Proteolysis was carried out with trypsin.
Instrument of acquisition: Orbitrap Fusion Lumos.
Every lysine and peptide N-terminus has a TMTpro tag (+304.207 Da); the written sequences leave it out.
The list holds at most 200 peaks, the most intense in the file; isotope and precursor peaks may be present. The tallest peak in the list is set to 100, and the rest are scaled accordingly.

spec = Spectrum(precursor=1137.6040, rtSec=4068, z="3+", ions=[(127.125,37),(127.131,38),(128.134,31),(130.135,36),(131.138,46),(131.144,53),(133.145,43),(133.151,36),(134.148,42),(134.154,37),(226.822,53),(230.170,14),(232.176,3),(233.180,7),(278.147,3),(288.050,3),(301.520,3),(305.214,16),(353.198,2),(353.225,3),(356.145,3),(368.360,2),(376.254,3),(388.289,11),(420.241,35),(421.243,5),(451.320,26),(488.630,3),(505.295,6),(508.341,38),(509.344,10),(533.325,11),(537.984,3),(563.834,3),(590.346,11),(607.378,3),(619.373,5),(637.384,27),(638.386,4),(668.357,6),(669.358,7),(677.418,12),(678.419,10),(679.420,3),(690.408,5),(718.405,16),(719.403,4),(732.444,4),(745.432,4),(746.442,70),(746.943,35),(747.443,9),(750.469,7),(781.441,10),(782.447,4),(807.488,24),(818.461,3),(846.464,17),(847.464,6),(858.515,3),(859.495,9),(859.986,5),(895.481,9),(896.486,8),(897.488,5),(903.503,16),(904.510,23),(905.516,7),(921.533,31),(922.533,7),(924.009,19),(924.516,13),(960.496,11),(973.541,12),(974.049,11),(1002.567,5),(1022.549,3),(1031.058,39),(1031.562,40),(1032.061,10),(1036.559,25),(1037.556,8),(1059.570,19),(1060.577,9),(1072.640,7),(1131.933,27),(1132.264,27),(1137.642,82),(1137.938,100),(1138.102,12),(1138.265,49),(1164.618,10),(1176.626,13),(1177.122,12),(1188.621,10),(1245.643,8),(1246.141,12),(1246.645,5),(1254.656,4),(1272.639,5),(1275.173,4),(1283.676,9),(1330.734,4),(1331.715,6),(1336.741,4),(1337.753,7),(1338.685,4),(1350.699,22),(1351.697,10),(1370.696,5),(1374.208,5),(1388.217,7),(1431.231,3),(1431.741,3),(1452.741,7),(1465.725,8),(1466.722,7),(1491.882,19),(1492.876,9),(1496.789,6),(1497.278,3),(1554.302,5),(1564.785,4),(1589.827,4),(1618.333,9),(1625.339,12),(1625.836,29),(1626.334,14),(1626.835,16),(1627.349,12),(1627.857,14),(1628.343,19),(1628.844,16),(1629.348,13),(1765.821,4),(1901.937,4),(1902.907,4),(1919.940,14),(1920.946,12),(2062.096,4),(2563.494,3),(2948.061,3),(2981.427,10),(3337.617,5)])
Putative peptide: DLGQQGGVKPEEVDWQDNGLEGK (99%)
Molecular formula: C130[13C]21H239N33[15N]6O49
Identified fragments:
127.125,reporter
127.131,reporter
128.134,reporter
130.135,reporter
131.138,reporter
131.144,reporter
133.145,reporter
133.151,reporter
134.148,reporter
134.154,reporter
305.214,whole tag
356.145,internal PEE
420.241,b1+
421.243,b1+ isotope
451.320,y1+
508.341,y2+
509.344,y2+ isotope
533.325,b2+
590.346,b3+
619.373,y3-H2O+
637.384,y3+
638.386,y3+ isotope
690.408,a4+
718.405,b4+
719.403,b4+ isotope
746.442,b9++
746.943,b9++ isotope
747.443,b9++ 2nd isotope
750.469,y4+
807.488,y5+
846.464,b5+
847.464,b5+ isotope
859.495,b11++
904.510,y6-NH3+
905.516,y6-NH3+ isotope
921.533,y6+
922.533,y6+ isotope
924.009,b12++
924.516,b12++ isotope
960.496,b7+
973.541,b13++
974.049,b13++ isotope
1022.549,b14-NH3++
1031.058,b14++
1031.562,b14++ isotope
1032.061,b14++ 2nd isotope
1036.559,y7+
1037.556,y7+ isotope
1059.570,b8+
1060.577,b8+ isotope
1131.933,parent-NH3+++
1132.264,parent-NH3+++ isotope
1164.618,y8+
1176.626,y15++
1177.122,y15++ isotope
1245.643,b17++
1246.141,b17++ isotope
1246.645,b17++ 2nd isotope
1254.656,y17++
1338.685,y19-NH3++
1350.699,y9+
1351.697,y9+ isotope
1431.231,y21-NH3++
1431.741,y21-NH3++ isotope
1465.725,y10+
1466.722,y10+ isotope
1491.882,b9+
1492.876,b9+ isotope
1564.785,y11+
1901.937,y14-H2O+
1902.907,y14-NH3+
1919.940,y14+
1920.946,y14+ isotope
Likely also present: AEYINPDYVPEPEK (2+, m/z 1136.60): b2+ 505.295, b3+ 668.357, y3+ 677.418, b4+ 781.441, b5+ 895.481